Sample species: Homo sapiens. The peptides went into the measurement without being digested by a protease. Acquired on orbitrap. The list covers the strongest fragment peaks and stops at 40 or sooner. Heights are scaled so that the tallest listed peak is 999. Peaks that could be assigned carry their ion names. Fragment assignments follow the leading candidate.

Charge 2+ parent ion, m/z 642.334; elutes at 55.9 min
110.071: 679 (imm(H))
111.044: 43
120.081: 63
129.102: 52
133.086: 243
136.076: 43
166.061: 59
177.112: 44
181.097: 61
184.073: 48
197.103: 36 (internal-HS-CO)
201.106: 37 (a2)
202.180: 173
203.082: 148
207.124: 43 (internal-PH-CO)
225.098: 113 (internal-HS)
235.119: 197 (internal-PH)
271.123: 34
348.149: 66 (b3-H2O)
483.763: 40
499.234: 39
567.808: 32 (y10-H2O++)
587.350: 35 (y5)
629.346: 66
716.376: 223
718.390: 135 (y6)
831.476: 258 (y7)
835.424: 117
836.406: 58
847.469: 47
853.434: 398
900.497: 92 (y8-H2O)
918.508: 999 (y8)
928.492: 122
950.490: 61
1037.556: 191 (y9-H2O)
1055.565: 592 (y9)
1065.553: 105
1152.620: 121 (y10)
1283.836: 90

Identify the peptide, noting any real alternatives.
{"MPHSIMRIDIA": "firm"}